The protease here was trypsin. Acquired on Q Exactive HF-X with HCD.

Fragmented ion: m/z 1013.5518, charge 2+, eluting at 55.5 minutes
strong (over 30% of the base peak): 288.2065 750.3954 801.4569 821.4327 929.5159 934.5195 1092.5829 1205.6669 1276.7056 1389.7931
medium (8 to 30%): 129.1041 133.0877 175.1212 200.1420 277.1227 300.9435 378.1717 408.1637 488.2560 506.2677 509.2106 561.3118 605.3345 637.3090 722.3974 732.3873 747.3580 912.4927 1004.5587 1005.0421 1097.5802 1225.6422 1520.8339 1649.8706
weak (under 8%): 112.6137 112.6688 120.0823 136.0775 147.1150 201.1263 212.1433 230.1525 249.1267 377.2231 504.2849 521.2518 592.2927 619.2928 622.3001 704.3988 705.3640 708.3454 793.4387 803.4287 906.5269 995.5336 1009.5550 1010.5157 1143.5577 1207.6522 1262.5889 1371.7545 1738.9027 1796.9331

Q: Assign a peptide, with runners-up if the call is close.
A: KTFEMIALYQPVTTDLR
Reliability: confident

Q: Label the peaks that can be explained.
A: imm. F 120.0823, imm. Y 136.0775, y1 175.1212, int(VT) 201.1263, b2-H2O 212.1433, b2 230.1525, int(TF) 249.1267, int(FE) 277.1227, y2 288.2065, b3 377.2231, int(TFE) 378.1717, int(FEM) 408.1637, b4-H2O 488.2560, y4 504.2849, b4 506.2677, int(TFEM) 509.2106, int(FEMI) 521.2518, y5 605.3345, b5-H2O 619.2928, b5 637.3090, y6 704.3988, a6 722.3974, b6-H2O 732.3873, b6 750.3954, a7 793.4387, y7 801.4569, b14-H2O++ 803.4287, b7 821.4327, a8 906.5269, y8-NH3 912.4927, y8 929.5159, b8 934.5195, p-NH3++ 1005.0421, y9 1092.5829, b9 1097.5802, y10 1205.6669, b10 1225.6422, y11 1276.7056, y12 1389.7931, y13 1520.8339, y14 1649.8706, b15 1738.9027, y15 1796.9331

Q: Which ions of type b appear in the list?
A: b2, b3, b4, b5, b6, b7, b8, b9, b10 and b15.

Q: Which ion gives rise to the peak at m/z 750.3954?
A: Ion: b6. m/z: 750.3954. Corresponds to the first 6 residues (KTFEMI), charge 1+.